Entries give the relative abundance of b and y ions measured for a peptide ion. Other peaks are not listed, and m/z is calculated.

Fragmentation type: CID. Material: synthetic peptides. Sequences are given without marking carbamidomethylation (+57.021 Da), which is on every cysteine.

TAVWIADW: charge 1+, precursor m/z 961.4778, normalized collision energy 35
320.124 20 y2
458.240 180 b4
504.245 110 y4
571.324 539 b5
642.361 470 b6
690.325 300 y5
757.388 999 b7
789.393 150 y6
860.430 40 y7

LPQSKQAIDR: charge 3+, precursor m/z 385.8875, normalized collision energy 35
175.119 29 y1
211.144 43 b2
290.146 43 y2
301.666 14 y5^2
377.216 29 b7^2
403.230 58 y3
409.230 72 y7^2
473.259 261 y8^2
474.267 87 y4
491.272 29 b9^2
521.786 999 y9^2
554.330 58 b5
602.326 14 y5

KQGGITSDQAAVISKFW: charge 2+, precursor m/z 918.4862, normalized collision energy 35
352.166 90 y2
458.230 30 b9^2
480.261 70 y3
484.288 50 b5
529.267 30 b11^2
567.293 190 y4
578.801 30 b12^2
585.336 40 b6
626.322 20 y11^2
635.344 30 b13^2
672.367 30 b7
678.859 50 b14^2
680.377 170 y5
742.907 40 b15^2
761.899 20 y14^2
779.445 80 y6
787.394 220 b8
790.409 20 y15^2
816.441 999 b16^2
850.482 50 y7
854.439 110 y16^2
986.490 70 b10
1049.578 110 y9
1057.527 180 b11
1156.596 490 b12
1164.605 30 y10
1251.637 70 y11
1269.680 559 b13
1352.684 70 y12
1356.712 190 b14
1484.807 80 b15
1522.790 10 y14
1579.812 70 y15

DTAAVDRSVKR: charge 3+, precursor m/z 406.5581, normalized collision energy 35
175.119 20 y1
217.082 120 b2
288.119 30 b3
323.211 170 y5^2
359.156 40 b4
380.725 70 y6^2
430.259 200 y7^2
458.225 20 b5
465.778 360 y8^2
501.296 999 y9^2
573.251 20 b6

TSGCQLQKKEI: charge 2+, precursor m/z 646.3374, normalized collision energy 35
261.145 20 y2
389.239 130 y3
406.139 20 b4
516.269 140 b9^2
517.334 160 y4
523.787 40 y8^2
534.198 10 b5
552.298 220 y9^2
580.790 999 b10^2
595.814 90 y10^2
758.477 80 y6
775.340 70 b7
886.536 30 y7
903.435 80 b8
1031.530 140 b9
1103.588 20 y9

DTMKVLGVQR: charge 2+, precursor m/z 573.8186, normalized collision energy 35
175.119 120 y1
217.082 40 b2
286.679 80 y5^2
288.147 60 b5^2
303.178 100 y2
336.214 10 y6^2
344.689 20 b6^2
348.122 40 b3
400.261 250 y7^2
402.246 110 y3
422.733 20 b8^2
459.267 779 y4
465.781 310 y8^2
476.217 130 b4
486.763 60 b9^2
516.305 559 y9^2
671.420 999 y6
688.370 270 b6
745.391 50 b7
799.515 260 y7
844.460 60 b8
930.555 60 y8
972.518 60 b9

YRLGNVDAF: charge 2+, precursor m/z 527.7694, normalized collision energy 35
166.086 453 y1
237.123 328 y2
320.172 281 b2
352.150 140 y3
409.711 94 b7^2
433.256 78 b3
445.230 937 b8^2
446.238 31 y8^2
451.219 78 y4
490.277 94 b4
565.262 16 y5
604.320 172 b5
622.283 31 y6
703.389 421 b6
735.367 265 y7
818.416 656 b7
889.453 999 b8
891.468 31 y8

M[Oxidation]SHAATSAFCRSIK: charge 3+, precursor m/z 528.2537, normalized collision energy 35
235.075 64 b2
260.197 43 y2
332.184 43 y5^2
347.229 43 y3
372.134 170 b3
405.718 64 y6^2
441.237 85 y7^2
443.171 85 b4
484.753 64 y8^2
503.330 43 y4
514.208 64 b5
535.277 21 y9^2
570.795 128 y10^2
606.314 701 y11^2
615.255 43 b6
618.766 43 b11^2
662.282 234 b12^2
663.361 128 y5
674.843 999 y12^2
702.288 64 b7
718.824 446 b13^2
773.325 64 b8
810.429 106 y6
881.466 21 y7